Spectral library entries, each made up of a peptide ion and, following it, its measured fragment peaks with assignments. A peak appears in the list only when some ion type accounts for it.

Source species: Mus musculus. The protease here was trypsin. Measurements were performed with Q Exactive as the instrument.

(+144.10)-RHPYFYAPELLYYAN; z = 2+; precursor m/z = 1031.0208
* 133.06 / 219 = y1
* 136.08 / 995 = imm. Y
* 145.11 / 41 = intact tag
* 169.10 / 51 = AP internal
* 187.07 / 127 = y2-NH3
* 199.11 / 158 = PE-CO internal
* 199.18 / 26 = LL-CO internal
* 204.10 / 154 = y2
* 207.11 / 229 = YA-CO internal
* 227.10 / 742 = PE internal
* 227.18 / 51 = LL internal
* 233.13 / 34 = PY-CO internal
* 235.11 / 128 = YA internal
* 235.12 / 37 = HP internal
* 249.16 / 95 = LY-CO internal
* 261.12 / 55 = PY internal
* 277.15 / 96 = LY internal
* 298.14 / 90 = APE internal
* 299.14 / 304 = YY-CO internal
* 301.21 / 99 = b1
* 311.14 / 26 = YF internal
* 327.13 / 122 = YY internal
* 340.19 / 519 = PEL internal
* 367.16 / 50 = y3
* 408.19 / 44 = PYF internal
* 410.27 / 53 = a2
* 411.22 / 30 = APEL internal
* 421.24 / 102 = b2-NH3
* 438.27 / 126 = b2
* 440.22 / 40 = LYY internal
* 453.27 / 69 = PELL internal
* 540.28 / 709 = b7^2+
* 588.81 / 73 = b8^2+
* 616.33 / 36 = PELLY internal
* 642.29 / 60 = PYFYA internal
* 653.33 / 1000 = b9^2+
* 670.39 / 62 = a4
* 681.36 / 52 = b4-NH3
* 698.39 / 107 = b4
* 709.87 / 268 = b10^2+
* 766.41 / 46 = b11^2+
* 817.46 / 155 = a5
* 828.42 / 105 = b5-NH3
* 845.45 / 211 = b5
* 980.52 / 206 = a6
* 991.48 / 121 = b6-NH3
* 1008.52 / 307 = b6
* 1051.56 / 518 = a7
* 1062.53 / 126 = b7-NH3
* 1079.55 / 767 = b7
* 1277.66 / 240 = a9
* 1288.63 / 30 = b9-NH3
* 1305.65 / 413 = b9
* 1390.74 / 121 = a10
* 1418.74 / 140 = b10
* 1503.82 / 174 = a11
* 1531.81 / 38 = b11
Conf.: secure

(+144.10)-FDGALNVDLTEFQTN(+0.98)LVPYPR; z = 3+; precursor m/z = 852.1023
* 120.08 / 680 = imm. F
* 136.08 / 291 = imm. Y
* 145.11 / 339 = intact tag
* 175.12 / 129 = y1
* 255.15 / 439 = y2-NH3
* 272.17 / 259 = y2
* 292.18 / 103 = b1
* 379.21 / 213 = a2
* 407.20 / 125 = b2
* 464.22 / 73 = b3
* 507.27 / 137 = a4
* 515.26 / 110 = y4-NH3
* 532.29 / 1000 = y4
* 535.26 / 743 = b4
* 631.36 / 292 = y5
* 648.35 / 407 = b5
* 734.40 / 83 = a6
* 744.44 / 710 = y6
* 762.39 / 762 = b6
* 859.47 / 283 = y7
* 861.46 / 369 = b7
* 960.52 / 273 = y8
* 976.49 / 621 = b8
* 1088.58 / 108 = y9
* 1089.57 / 125 = b9
* 1235.64 / 89 = y10
Conf.: secure

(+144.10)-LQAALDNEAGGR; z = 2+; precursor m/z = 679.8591
* 101.07 / 39 = imm. Q
* 112.09 / 61 = imm. R-NH3
* 145.11 / 843 = intact tag
* 157.11 / 51 = y1-H2O
* 158.09 / 167 = y1-NH3
* 175.12 / 478 = y1
* 200.10 / 56 = QA internal
* 230.08 / 56 = DN internal
* 230.20 / 175 = a1
* 232.14 / 119 = y2
* 244.09 / 74 = NE internal
* 258.19 / 357 = b1
* 272.14 / 76 = y3-NH3
* 289.16 / 110 = y3
* 343.17 / 77 = y4-NH3
* 358.26 / 92 = a2
* 359.12 / 60 = DNE internal
* 360.20 / 392 = y4
* 386.25 / 317 = b2
* 457.29 / 340 = b3
* 489.24 / 63 = y5
* 511.30 / 95 = b4-NH3
* 528.33 / 265 = b4
* 542.27 / 40 = y11-H2O^2+
* 586.26 / 142 = y6-NH3
* 603.28 / 1000 = y6
* 671.35 / 73 = p-NH3^2+
* 700.30 / 42 = y7-H2O
* 701.29 / 65 = y7-NH3
* 718.31 / 182 = y7
* 756.44 / 102 = b6
* 831.40 / 257 = y8
* 902.43 / 419 = y9
* 973.47 / 538 = y10
* 1083.52 / 117 = y11-H2O
* 1084.50 / 274 = y11-NH3
* 1101.53 / 442 = y11
Conf.: secure

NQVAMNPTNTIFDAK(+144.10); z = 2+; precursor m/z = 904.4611
* 104.05 / 34 = imm. M
* 145.11 / 150 = intact tag
* 171.11 / 61 = VA internal
* 199.11 / 43 = PT internal
* 215.11 / 45 = a2
* 225.10 / 50 = b2-H2O
* 226.08 / 372 = b2-NH3
* 243.11 / 1000 = b2
* 246.09 / 79 = MN internal
* 291.21 / 402 = y1
* 295.14 / 55 = NPT-H2O internal
* 299.17 / 40 = QVA internal
* 313.15 / 75 = NPT internal
* 317.13 / 39 = AMN internal
* 324.17 / 50 = b3-H2O
* 325.15 / 160 = b3-NH3
* 342.18 / 568 = b3
* 345.23 / 59 = y2-NH3
* 362.25 / 886 = y2
* 396.19 / 228 = b4-NH3
* 413.21 / 120 = b4
* 414.20 / 65 = PTNT internal
* 477.28 / 166 = y3
* 624.35 / 334 = y4
* 737.43 / 114 = y5
* 838.48 / 90 = y6
* 952.52 / 61 = y7
* 1150.62 / 277 = y9
Conf.: secure

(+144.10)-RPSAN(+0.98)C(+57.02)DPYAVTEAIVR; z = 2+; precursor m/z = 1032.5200
* 145.11 / 48 = intact tag
* 158.09 / 43 = y1-NH3
* 175.12 / 328 = y1
* 257.16 / 58 = y2-NH3
* 301.21 / 100 = b1
* 302.13 / 54 = TEA internal
* 332.16 / 191 = PYA internal
* 401.20 / 65 = AVTE internal
* 458.31 / 253 = y4
* 468.27 / 73 = b3-NH3
* 528.34 / 110 = a4
* 539.31 / 62 = b4-NH3
* 556.33 / 134 = b4
* 639.29 / 92 = b10^2+
* 654.33 / 128 = b5-NH3
* 671.36 / 642 = b5
* 730.34 / 74 = b12-H2O^2+
* 858.51 / 62 = y8
* 946.42 / 430 = b7
* 1118.62 / 1000 = y10
* 1393.68 / 153 = y12
* 1508.70 / 67 = y13
Conf.: secure

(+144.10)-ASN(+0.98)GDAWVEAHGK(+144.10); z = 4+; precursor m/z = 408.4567
* 102.06 / 41 = imm. E
* 110.07 / 367 = imm. H
* 145.11 / 203 = intact tag
* 159.09 / 726 = imm. W
* 181.11 / 57 = AH-CO internal
* 188.15 / 92 = a1
* 195.09 / 24 = HG internal
* 201.12 / 111 = VE-CO internal
* 209.10 / 98 = AH internal
* 216.15 / 141 = b1
* 229.12 / 124 = VE internal
* 230.13 / 46 = AW-CO internal
* 243.15 / 504 = y3^2+
* 258.12 / 55 = AW internal
* 258.16 / 136 = WV-CO internal
* 278.67 / 174 = y4^2+
* 285.17 / 28 = b2-H2O
* 286.15 / 29 = WV internal
* 291.21 / 445 = y1
* 303.18 / 95 = b2
* 320.14 / 41 = EAH-H2O internal
* 334.18 / 142 = y5-H2O^2+
* 338.14 / 28 = EAH internal
* 343.19 / 80 = y5^2+
* 348.24 / 1000 = y2
* 392.73 / 125 = y6^2+
* 400.19 / 23 = b3-H2O
* 418.20 / 370 = b3
* 447.23 / 53 = a4
* 457.22 / 26 = b4-H2O
* 475.23 / 148 = b4
* 477.25 / 37 = y7-NH3^2+
* 485.30 / 249 = y3
* 556.33 / 156 = y4
* 572.24 / 54 = b5-H2O
* 590.25 / 433 = b5
* 661.29 / 65 = b6
* 667.37 / 38 = y5-H2O
* 685.38 / 92 = y5
* 784.45 / 31 = y6
Conf.: secure